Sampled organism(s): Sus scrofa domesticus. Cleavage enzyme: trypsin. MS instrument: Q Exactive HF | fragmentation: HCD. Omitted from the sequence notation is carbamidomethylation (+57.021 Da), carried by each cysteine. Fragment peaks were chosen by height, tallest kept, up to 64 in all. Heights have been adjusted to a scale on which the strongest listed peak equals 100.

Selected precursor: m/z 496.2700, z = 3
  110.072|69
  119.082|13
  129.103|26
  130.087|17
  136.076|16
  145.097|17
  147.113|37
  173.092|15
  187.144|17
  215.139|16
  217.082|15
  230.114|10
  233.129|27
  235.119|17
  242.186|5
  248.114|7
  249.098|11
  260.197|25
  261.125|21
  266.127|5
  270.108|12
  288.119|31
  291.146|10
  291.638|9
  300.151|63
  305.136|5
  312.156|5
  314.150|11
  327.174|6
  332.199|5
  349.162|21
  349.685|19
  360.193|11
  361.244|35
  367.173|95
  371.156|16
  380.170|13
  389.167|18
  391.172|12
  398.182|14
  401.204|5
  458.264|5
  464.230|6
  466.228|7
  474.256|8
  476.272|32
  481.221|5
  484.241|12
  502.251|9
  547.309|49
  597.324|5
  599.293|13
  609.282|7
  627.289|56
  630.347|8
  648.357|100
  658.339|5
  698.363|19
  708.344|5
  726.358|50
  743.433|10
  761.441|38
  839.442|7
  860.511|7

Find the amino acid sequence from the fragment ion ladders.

Neutral mass 1485.788 Da (precursor m/z 496.2700, 3+).

y ions in order from the C-terminus, measured from water plus a proton (19.018):
y1 147.113: +128.095 = K
y2 260.197: +113.084 = L/I
y3 361.244: +101.047 = T
y4 476.272: +115.028 = D
y5 547.309: +71.037 = A
y6 648.357: +101.048 = T
y7 761.441: +113.084 = L/I
y8 860.511: +99.070 = V
End of the y ladder to MH+: 626.28 = a gap that this step does not resolve

The b ladder begins at 1.007 (a proton) and is read from the N-terminus:
b2 230.114: +229.107 = possibly Q + T
b3 367.173: +137.059 = H
b4 464.230: +97.057 = P
b5 627.289: +163.059 = Y
b6 726.358: +99.069 = V
b7 839.442: +113.084 = L/I

Sequence with mass gaps: <gap 229.107>HPYVLTADTLK. Each L may be isoleucine.

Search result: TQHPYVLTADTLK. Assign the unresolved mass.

TQ weighs 229.106, for the gap of 229.107.
Whole peptide: calculated 1485.783 Da, measured 1485.788.

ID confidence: 99%
Marked peaks:
110.072 → Imm-H
129.103 → y1-H2O
130.087 → y1-NH3
136.076 → Imm-Y
145.097 → internal TA-CO
147.113 → y1
173.092 → internal TA
187.144 → internal LT-CO
215.139 → internal LT
217.082 → internal DT
230.114 → b2
233.129 → internal PY-CO
235.119 → internal HP
242.186 → y2-H2O
260.197 → y2
261.125 → internal PY
266.127 → internal QH
270.108 → internal TAD-H2O
288.119 → internal TAD
314.150 → b5²⁺
349.162 → b3-H2O
360.193 → internal PYV
361.244 → y3
367.173 → b3
389.167 → internal TADT
398.182 → internal HPY
401.204 → internal LTAD
458.264 → y4-H2O
464.230 → b4
476.272 → y4
547.309 → y5
599.293 → a5
609.282 → b5-H2O
627.289 → b5
630.347 → y6-H2O
648.357 → y6
698.363 → a6
708.344 → b6-H2O
726.358 → b6
743.433 → y7-H2O
761.441 → y7
839.442 → b7
860.511 → y8